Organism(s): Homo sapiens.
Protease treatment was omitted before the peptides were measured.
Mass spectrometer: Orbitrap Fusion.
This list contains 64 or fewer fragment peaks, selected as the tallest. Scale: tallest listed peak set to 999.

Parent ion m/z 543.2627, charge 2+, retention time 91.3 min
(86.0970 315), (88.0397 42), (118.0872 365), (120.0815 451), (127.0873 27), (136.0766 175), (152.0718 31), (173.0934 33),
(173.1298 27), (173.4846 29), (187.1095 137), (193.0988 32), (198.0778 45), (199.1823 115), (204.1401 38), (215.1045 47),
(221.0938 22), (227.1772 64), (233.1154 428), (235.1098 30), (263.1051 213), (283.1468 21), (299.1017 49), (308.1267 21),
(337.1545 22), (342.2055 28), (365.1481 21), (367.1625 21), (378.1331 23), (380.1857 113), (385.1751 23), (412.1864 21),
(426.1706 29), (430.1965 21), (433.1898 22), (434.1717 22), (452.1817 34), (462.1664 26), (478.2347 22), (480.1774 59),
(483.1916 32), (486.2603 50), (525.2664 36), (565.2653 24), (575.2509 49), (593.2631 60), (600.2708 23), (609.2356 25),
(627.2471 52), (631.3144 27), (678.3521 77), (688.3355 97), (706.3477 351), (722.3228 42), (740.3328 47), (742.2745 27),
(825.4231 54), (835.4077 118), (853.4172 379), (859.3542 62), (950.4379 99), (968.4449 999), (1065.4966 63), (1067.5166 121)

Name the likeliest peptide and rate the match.
ILDGSGYFDV
Confidence in the match: 0.99

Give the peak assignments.
y1: 118.0872
y2: 233.1154
y3: 380.1857
y5: 600.2708
y8: 859.3542
b2: 227.1772
b3: 342.2055
b5: 486.2603
b7: 706.3477
b8: 853.4172
b9: 968.4449
y2-H2O: 215.1045
b6-H2O: 525.2664
b7-H2O: 688.3355
b8-H2O: 835.4077
b9-H2O: 950.4379
a2: 199.1823
a7: 678.3521
a8: 825.4231
int(GY-CO): 193.0988
int(GY): 221.0938
int(FD-CO): 235.1098
int(FD): 263.1051
int(SGY): 308.1267
int(GSGY): 365.1481
int(YFD): 426.1706
int(GYFD): 483.1916
immonium L/I: 86.0970
immonium D: 88.0397
immonium F: 120.0815
immonium Y: 136.0766

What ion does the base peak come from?
Ion b9 is the peak at m/z 968.4449: the first 9 residues (ILDGSGYFD), charge 1+.

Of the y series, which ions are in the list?
y1, y2, y3, y5 and y8.

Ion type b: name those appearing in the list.
b2, b3, b5, b7, b8 and b9.